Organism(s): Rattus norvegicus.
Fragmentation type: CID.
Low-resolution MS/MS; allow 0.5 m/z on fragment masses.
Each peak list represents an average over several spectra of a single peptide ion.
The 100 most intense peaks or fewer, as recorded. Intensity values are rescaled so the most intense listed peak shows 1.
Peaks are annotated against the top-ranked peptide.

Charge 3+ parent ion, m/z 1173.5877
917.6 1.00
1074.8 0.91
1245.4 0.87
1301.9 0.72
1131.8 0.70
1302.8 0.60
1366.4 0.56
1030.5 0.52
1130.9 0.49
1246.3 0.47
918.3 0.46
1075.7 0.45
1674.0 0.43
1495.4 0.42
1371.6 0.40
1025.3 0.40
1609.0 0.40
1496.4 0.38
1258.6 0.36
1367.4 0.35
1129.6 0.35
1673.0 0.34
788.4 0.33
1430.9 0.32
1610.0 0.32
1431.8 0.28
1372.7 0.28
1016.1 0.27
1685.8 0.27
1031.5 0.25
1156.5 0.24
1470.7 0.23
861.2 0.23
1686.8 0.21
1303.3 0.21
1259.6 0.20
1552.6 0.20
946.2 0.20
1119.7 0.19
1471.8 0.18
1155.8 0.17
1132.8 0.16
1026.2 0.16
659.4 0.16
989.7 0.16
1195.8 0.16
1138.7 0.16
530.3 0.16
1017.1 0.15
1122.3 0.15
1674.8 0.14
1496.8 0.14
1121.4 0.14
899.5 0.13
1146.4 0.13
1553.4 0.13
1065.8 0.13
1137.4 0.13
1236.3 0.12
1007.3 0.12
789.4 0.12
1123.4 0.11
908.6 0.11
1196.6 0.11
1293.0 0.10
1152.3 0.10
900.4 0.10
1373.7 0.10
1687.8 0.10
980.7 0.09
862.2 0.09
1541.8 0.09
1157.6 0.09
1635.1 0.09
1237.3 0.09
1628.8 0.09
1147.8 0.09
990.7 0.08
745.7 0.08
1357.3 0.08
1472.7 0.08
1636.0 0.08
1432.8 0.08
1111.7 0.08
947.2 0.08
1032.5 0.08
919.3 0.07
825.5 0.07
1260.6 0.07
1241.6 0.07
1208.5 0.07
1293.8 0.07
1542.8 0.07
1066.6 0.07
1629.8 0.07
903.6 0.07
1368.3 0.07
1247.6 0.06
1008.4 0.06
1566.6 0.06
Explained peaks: y4 530.3; y5 +E 659.4; y6 +E 788.4; y8 +IE 1030.5; y9 +V 1129.6; y10 +E 1258.6; y11 +L 1371.6; y12 +V 1470.7; y13 +A 1541.8; y14 +S 1628.8; y15 +G 1685.8; y29^2 1566.6; y30^2 +H 1635.1; b11 1208.5; b15^2 825.5; b16^2 +A 861.2; b17^2 +I 917.6; b18^2 +G 946.2; b19^2 +S 989.7; b20^2 +A 1025.3; b21^2 +V 1074.8; b22^2 +L 1130.9; b23^2 +E 1195.8; b24^2 +V 1245.4; b25^2 +I 1301.9; b26^2 +E 1366.4; b27^2 +E 1430.9; b28^2 +E 1495.4; b30^2 +NL 1609.0; b31^2 +Q 1673.0; y9-H2O 1111.7; y10-NH3 1241.6; y24-H2O^2 1247.6; b17-H2O^2 908.6; b19-H2O^2 980.7; b24-H2O^2 1236.3; b26-H2O^2 1357.3; y6 isotope 789.4; y8 isotope 1031.5; y10 isotope 1259.6; y11 isotope 1372.7; y12 isotope 1471.8; y13 isotope 1542.8; y14 isotope 1629.8; y15 isotope 1686.8
Candidate peptides:
1. HLHHFSTFGGSPLAC(+57.02)AIGSAVLEVIEEENLQR (99%)
Mods: carbamidomethylation on C15 | Molecular formula: C155H240N44O48S | Theoretical neutral mass: 3517.7412 Da | Matched intensity: 56% | Cleavages seen: 19 of 31 | Protein match: Alanine--glyoxylate aminotransferase 2, mitochondrial (Agxt2, Q64565) | Location: 372-403 | Order taken from the database: H1-L2, H4-S11, P12-C15, N29-L30